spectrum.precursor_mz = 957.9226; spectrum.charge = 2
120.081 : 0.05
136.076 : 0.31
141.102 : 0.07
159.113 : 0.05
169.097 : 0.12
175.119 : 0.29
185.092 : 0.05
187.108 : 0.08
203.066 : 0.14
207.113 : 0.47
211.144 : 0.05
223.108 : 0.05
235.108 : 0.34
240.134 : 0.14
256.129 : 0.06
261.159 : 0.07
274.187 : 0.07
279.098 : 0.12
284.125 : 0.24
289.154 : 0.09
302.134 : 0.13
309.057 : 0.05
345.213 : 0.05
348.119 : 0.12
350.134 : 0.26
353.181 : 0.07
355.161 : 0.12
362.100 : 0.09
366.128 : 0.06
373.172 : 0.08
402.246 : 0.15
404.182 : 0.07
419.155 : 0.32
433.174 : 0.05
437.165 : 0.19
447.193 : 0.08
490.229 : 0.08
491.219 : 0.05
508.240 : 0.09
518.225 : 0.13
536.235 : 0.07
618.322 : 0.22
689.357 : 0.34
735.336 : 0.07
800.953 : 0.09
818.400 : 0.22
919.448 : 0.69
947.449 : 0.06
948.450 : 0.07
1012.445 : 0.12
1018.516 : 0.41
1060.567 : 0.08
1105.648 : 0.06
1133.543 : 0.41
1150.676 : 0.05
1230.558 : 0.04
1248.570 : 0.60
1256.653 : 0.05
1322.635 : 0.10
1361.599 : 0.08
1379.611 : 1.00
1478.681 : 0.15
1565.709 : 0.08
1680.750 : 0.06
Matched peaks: 175.119 y1 | 274.187 y2 | 402.246 y3 | 618.322 y5 | 689.357 y6 | 818.400 y7 | 919.448 y8 | 1018.516 y9 | 1133.543 y10 | 1248.570 y11 | 1379.611 y12 | 1478.681 y13 | 1565.709 y14 | 1680.750 y15 | 235.108 b2 | 350.134 b3 | 437.165 b4 | 536.235 b5 | 1230.558 y11-H2O | 1361.599 y12-H2O | 419.155 b4-H2O | 518.225 b5-H2O | 207.113 a2 | 508.240 a5 | 159.113 internal SV-CO | 169.097 internal SV-H2O | 187.108 internal SV | 203.066 internal DS | 279.098 internal YD | 284.125 internal DSV-H2O | 302.134 internal DSV | 348.119 internal YDS-H2O | 362.100 internal MDD | 366.128 internal YDS | 433.174 internal DSVM | 136.076 imm Y
ID: AYDSVMDDVTEASEQVR (confidence 99%)
Backbone bonds with an ion: 14 of 16; Observed mass: 1913.831 Da; Residues whose order the peaks leave open: A1-Y2, S13-E14

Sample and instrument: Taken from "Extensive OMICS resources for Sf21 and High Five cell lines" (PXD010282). Organisms in this study: Spodoptera frugiperda and Trichoplusia ni. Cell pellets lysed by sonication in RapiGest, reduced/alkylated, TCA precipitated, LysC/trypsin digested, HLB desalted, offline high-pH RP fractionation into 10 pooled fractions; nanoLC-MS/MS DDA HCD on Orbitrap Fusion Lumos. The sample: strain: Sf21; material: cells; extract: tryptic peptides, high pH reversed-phase prefractionated; method: MaxQuant Andromeda peak list, HCD FTMS. The proteins had been digested by trypsin. Fragments with a clear isotope pattern were recalculated as singly charged ions.